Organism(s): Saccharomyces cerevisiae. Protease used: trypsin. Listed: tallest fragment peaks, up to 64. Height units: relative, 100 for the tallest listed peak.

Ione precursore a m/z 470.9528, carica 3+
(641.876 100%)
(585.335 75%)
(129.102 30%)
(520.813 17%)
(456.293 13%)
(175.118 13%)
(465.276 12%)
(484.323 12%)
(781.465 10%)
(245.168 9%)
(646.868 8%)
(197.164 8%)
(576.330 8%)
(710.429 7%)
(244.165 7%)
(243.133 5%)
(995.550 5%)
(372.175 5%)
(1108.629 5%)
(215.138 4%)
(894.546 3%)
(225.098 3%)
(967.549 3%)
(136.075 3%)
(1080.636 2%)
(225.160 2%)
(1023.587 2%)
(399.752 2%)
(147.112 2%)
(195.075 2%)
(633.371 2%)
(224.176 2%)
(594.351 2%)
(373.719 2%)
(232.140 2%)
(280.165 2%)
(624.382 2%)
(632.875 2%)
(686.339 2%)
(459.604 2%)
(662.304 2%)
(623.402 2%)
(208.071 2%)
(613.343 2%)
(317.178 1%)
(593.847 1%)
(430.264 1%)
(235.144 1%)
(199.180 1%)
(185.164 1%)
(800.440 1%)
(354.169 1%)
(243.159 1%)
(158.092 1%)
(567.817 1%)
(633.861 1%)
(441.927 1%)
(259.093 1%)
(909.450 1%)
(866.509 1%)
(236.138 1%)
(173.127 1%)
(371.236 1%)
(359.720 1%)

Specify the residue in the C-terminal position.
Arginine, R.

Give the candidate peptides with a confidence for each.
* KLEELASRPVIR - 99%

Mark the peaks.
y1-NH3+ 158.092 | y1+ 175.118 | int. LE-CO 215.138 | b2-H2O+ 224.176 | b2-NH3+ 225.160 | int. LE 243.133 | int. EE 259.093 | int. LEE 372.175 | y7++ 399.752 | y8++ 456.293 | p-NH3+++ 465.276 | y4+ 484.323 | y9++ 520.813 | y10-H2O++ 576.330 | y10++ 585.335 | y5-NH3+ 623.402 | y11-H2O++ 632.875 | y11++ 641.876 | y6-NH3+ 710.429 | y7-NH3+ 781.465 | y8-NH3+ 894.546 | y9-NH3+ 1023.587

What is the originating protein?
Nucleolar protein 16 (NOP16, P40007), residues 161 to 172.